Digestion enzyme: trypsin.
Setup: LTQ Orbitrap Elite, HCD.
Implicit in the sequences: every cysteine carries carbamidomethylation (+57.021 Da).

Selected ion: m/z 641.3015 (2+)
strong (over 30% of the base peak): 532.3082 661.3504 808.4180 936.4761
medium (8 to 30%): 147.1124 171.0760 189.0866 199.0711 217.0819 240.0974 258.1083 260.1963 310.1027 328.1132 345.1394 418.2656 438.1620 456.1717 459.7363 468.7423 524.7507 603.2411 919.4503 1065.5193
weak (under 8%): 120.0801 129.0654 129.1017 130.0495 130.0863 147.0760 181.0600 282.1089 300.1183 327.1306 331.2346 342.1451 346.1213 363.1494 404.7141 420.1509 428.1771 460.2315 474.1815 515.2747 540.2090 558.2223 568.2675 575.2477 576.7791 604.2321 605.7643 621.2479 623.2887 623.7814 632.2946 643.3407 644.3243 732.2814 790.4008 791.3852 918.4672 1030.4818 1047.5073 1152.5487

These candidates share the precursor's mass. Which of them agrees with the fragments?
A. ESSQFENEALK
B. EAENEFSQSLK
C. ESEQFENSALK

Chosen: C (ESEQFENSALK). Matched b and y fragment ions: 7 for A, 4 for B and 17 for C.

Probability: 0.99
Peaks accounted for:
| m/z | ion |
|---|---|
| 147.1124 | y1 |
| 260.1963 | y2 |
| 331.2346 | y3 |
| 418.2656 | y4 |
| 532.3082 | y5 |
| 661.3504 | y6 |
| 808.4180 | y7 |
| 404.7141 | y7²⁺ |
| 936.4761 | y8 |
| 468.7423 | y8²⁺ |
| 1065.5193 | y9 |
| 1152.5487 | y10 |
| 576.7791 | y10²⁺ |
| 217.0819 | b2 |
| 346.1213 | b3 |
| 474.1815 | b4 |
| 621.2479 | b5 |
| 129.1017 | y1-H2O |
| 130.0863 | y1-NH3 |
| 643.3407 | y6-H2O |
| 644.3243 | y6-NH3 |
| 790.4008 | y7-H2O |
| 791.3852 | y7-NH3 |
| 918.4672 | y8-H2O |
| 919.4503 | y8-NH3 |
| 459.7363 | y8-H2O²⁺ |
| 460.2315 | y8-NH3²⁺ |
| 1047.5073 | y9-H2O |
| 524.7507 | y9-NH3²⁺ |
| 568.2675 | y10-NH3²⁺ |
| 199.0711 | b2-H2O |
| 328.1132 | b3-H2O |
| 456.1717 | b4-H2O |
| 603.2411 | b5-H2O |
| 732.2814 | b6-H2O |
| 189.0866 | a2 |
| 632.2946 | p-H2O²⁺ |
| 240.0974 | EQ-H2O internal |
| 258.1083 | EQ internal |
| 327.1306 | SEQ-H2O internal |
| 345.1394 | SEQ internal |
| 120.0801 | immonium F |